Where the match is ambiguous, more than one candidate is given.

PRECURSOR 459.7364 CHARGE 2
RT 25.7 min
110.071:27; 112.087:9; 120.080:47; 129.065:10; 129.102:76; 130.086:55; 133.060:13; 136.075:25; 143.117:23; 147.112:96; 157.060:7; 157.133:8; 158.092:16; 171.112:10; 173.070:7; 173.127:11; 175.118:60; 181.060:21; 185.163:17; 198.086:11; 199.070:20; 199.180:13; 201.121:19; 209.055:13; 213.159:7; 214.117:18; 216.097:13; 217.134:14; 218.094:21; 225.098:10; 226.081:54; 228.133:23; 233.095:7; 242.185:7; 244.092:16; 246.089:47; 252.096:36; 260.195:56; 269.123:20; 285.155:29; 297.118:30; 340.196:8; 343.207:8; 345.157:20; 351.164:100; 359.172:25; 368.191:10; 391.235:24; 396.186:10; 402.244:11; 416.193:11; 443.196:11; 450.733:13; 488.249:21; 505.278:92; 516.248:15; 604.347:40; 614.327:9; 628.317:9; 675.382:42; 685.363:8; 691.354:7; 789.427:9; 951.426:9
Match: ENAVNMIK
How sure: 0.99
Chemical formula: C38H67N11O13S; Matched intensity: 48%; Bonds covered: 7 of 7; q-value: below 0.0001; Residues the ladder does not order: none
Fragment assignments:
147.11  y1 +K
260.20  y2 +I
391.24  y3 +M
505.28  y4 +N
604.35  y5 +V
675.38  y6 +A
789.43  y7 +N
244.09  b2 +EN
129.10  y1-H2O
130.09  y1-NH3
242.19  y2-H2O
488.25  y4-NH3
226.08  b2-H2O
297.12  b3-H2O
396.19  b4-H2O
216.10  a2
450.73  precursor-H2O^2
285.16  int(NAV)
345.16  int(VNM)
359.17  int(NMI)
416.19  int(AVNM)

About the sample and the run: Proteolytic enzyme: trypsin. MS2 spectra: HCD, acquired on Orbitrap Exploris 480.